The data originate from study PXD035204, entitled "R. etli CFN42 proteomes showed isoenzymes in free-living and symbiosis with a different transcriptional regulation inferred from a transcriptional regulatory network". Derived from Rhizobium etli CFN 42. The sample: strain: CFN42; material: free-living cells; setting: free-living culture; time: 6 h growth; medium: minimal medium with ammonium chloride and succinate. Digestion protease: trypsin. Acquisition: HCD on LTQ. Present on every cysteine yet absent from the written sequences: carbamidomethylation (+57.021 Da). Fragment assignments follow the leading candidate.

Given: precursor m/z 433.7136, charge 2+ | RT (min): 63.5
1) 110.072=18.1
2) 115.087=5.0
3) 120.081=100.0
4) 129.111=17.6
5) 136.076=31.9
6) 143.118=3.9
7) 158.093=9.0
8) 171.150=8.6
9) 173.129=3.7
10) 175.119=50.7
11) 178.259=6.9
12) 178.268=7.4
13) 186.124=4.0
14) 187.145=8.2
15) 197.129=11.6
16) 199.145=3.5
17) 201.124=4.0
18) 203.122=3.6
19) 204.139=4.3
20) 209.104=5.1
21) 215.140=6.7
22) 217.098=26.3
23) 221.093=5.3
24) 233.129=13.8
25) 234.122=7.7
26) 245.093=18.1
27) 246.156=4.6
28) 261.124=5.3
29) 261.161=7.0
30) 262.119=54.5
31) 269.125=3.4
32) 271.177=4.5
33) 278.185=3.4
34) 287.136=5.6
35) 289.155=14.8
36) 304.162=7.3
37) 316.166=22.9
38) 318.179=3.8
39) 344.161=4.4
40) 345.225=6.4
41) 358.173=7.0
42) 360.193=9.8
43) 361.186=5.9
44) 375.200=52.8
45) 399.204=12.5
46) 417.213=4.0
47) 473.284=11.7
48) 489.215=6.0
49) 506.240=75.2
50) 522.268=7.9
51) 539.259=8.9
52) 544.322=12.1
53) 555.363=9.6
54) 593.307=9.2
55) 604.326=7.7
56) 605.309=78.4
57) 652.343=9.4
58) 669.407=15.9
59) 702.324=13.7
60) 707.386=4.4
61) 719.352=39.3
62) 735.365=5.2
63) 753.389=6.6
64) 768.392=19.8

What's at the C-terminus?
That is arginine (R).

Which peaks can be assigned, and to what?
y1 = 175.119; y2 = 304.162; y3 = 375.200; y4 = 506.240; y5 = 605.309; y6 = 719.352; b2 = 262.119; b3 = 361.186; y1-NH3 = 158.093; y2-NH3 = 287.136; y3-NH3 = 358.173; y4-NH3 = 489.215; y6-NH3 = 702.324; b2-NH3 = 245.093; b3-NH3 = 344.161; a2 = 234.122; immonium F = 120.081

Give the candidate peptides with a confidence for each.
FNVMAER
Posterior probability: 0.99
Competing matches: none

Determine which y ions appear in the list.
y1, y2, y3, y4, y5 and y6.

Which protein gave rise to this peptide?
CDP-diacylglycerol--serine O-phosphatidyltransferase (pssA1, Q2KAC3), residues 136 to 142.

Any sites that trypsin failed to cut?
No.

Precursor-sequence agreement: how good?
The error is +1.2 ppm, given a calculated m/z of 433.7131.